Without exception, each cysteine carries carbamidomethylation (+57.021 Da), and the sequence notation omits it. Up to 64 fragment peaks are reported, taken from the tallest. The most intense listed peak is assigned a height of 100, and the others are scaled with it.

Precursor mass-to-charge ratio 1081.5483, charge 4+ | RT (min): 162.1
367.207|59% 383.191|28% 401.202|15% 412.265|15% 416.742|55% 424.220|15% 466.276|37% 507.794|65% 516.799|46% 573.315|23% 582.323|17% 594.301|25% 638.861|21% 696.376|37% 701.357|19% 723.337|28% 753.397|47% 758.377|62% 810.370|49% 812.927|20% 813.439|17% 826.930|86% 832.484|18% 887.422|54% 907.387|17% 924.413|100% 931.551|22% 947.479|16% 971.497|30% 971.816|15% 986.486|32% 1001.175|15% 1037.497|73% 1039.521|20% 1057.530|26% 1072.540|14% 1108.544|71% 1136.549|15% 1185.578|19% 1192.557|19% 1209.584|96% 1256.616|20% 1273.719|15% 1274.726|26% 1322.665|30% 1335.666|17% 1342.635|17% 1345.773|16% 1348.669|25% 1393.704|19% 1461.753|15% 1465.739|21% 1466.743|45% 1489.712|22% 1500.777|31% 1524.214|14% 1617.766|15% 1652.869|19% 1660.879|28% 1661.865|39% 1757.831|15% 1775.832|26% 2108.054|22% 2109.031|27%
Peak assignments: 594.301 (y5) | 723.337 (y6 +E) | 810.370 (y7 +S) | 924.413 (y8 +N) | 1037.497 (y9 +L) | 1108.544 (y10 +A) | 1209.584 (y11 +T) | 1322.665 (y12 +I) | 1393.704 (y13 +A) | 2108.054 (y20) | 1335.666 (y25++) | 412.265 (b4) | 367.207 (b7++ +PSH) | 832.484 (b8 +V) | 416.742 (b8++) | 931.551 (b9 +V) | 466.276 (b9++) | 516.799 (b10++ +T) | 582.323 (b11++ +M) | 638.861 (b12++ +L) | 696.376 (b13++ +D) | 753.397 (b14++ +N) | 1652.869 (b15 +F) | 826.930 (b15++) | 907.387 (y8-NH3) | 1192.557 (y11-NH3) | 507.794 (b10-H2O++) | 573.315 (b11-H2O++) | 1256.616 (b23-H2O++)
Ranking:
1. RAALPSHVVTMLDNFPTNLHPMSQLSAAITALNSESNFAR via the M+1 peak	toss-up
2. RAALPSHVVTMLDNFPTN[Deamidated]LHPMSQLSAAITALNSESNFAR	long shot
3. RAALPSHVVTMLDNFPTNLHPMSQ[Deamidated]LSAAITALNSESNFAR	long shot
Source protein: Citrate synthase, mitochondrial (Cs, Q9CZU6)
Protein's organism: Mus musculus

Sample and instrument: This sample is of Mus musculus origin. Recorded for this sample: genotype: wild type. The digest was prepared with trypsin. Note that the data were acquired on Q Exactive Plus with HCD fragmentation.